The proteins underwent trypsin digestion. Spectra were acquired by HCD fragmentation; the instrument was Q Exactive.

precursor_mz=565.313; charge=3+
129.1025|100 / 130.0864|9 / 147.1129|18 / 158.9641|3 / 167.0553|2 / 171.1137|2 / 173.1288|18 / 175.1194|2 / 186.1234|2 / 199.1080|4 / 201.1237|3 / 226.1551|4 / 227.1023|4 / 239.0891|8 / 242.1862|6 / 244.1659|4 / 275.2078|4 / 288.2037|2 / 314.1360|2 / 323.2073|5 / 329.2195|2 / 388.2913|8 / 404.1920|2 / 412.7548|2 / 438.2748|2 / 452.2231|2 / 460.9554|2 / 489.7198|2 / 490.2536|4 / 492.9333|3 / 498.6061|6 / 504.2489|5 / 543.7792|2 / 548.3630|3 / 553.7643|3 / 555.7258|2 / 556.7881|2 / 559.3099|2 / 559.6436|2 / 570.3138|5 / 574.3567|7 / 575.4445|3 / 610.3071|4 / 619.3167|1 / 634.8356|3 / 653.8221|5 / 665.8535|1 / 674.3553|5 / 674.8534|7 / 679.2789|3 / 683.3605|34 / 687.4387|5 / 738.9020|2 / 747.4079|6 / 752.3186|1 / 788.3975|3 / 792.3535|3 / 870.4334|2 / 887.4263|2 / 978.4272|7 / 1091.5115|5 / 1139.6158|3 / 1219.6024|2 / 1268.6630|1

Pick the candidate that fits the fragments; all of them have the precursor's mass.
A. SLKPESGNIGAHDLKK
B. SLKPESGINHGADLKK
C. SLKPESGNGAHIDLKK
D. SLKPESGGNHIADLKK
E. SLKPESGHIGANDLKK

Chosen: D (SLKPESGGNHIADLKK). Per candidate, the matched b and y ions number 12 for A, 13 for B, 14 for C, 17 for D and 12 for E.

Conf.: near certain
Interpreted peaks: 129.1025 [y1-H2O], 130.0864 [y1-NH3], 147.1129 [y1], 173.1288 [a2], 199.1080 [internal PE-CO], 201.1237 [b2], 226.1551 [internal KP], 227.1023 [internal PE], 242.1862 [internal LK], 275.2078 [y2], 314.1360 [internal PES], 329.2195 [b3], 388.2913 [y3], 412.7548 [y7(2+)], 498.6061 [y14(3+)], 504.2489 [b10(2+)], 559.3099 [prec-H2O(3+)], 559.6436 [prec-NH3(3+)], 570.3138 [y11(2+)], 574.3567 [y5], 634.8356 [y12(2+)], 653.8221 [b13(2+)], 674.3553 [y13-H2O(2+)], 674.8534 [y13-NH3(2+)], 683.3605 [y13(2+)], 687.4387 [y6], 738.9020 [y14-NH3(2+)], 747.4079 [y14(2+)], 870.4334 [b9], 1139.6158 [y11], 1268.6630 [y12]